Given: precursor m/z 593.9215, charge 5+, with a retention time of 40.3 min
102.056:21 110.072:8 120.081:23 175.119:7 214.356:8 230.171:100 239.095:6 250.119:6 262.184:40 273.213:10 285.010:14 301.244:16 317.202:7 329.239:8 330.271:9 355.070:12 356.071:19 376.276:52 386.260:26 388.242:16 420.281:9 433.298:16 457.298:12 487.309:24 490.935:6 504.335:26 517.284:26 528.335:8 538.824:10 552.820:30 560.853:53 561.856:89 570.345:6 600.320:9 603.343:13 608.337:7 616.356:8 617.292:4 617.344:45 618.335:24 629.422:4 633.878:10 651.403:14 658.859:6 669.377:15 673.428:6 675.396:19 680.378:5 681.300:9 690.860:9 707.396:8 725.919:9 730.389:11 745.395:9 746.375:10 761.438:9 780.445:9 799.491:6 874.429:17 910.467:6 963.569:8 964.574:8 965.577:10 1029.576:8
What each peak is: y1 +K[TMT6plex] at 376.28 | y2 +Q at 504.34 | y3 +F at 651.40 | y4 +E at 780.45 | y6(2+) +K[TMT6plex]E at 633.88 | y7(2+) +M[Oxidation] at 707.40 | b1 +[TMT6plex]-S at 317.20 | b2 +A at 388.24 | b3 +E at 517.28 | b4 +T at 618.34 | b6(2+) +EK[TMT6plex] at 552.82 | b7(2+) +E at 617.34 | b8(2+) +M[Oxidation] at 690.86 | y2-NH3 at 487.31 | y7-CH4SO(2+) at 675.40 | b4-H2O at 600.32 | b7-H2O(2+) at 608.34 | EK[TMT6plex]E internal at 616.36 | imm E at 102.06 | imm F at 120.08 | whole tag at 230.17
Peptide call: [TMT6plex]-SAETEK[TMT6plex]EM[Oxidation]ATM[Oxidation]K[TMT6plex]EEFQK[TMT6plex], probability 99%
PTMs: a TMT 6/10/11-plex tag on the N-terminus, a TMT 6/10/11-plex tag on K6, oxidation on M8, oxidation on M11, a TMT 6/10/11-plex tag on K12 and a TMT 6/10/11-plex tag on K17
Formula: C116[13C]16H217N25[15N]4O42S2
Theoretical neutral mass: 2964.5596 Da
Cleavages seen: 13 of 16
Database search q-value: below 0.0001
Stretches of unproven order: E5-K6, A9-T10, K12-E13

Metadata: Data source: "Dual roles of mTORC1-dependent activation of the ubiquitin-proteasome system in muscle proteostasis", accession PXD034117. The sample was prepared from Mus musculus. Sample conditions: material: skeletal muscle. The protein sample was treated with trypsin for digestion. The instrument used was Q Exactive HF.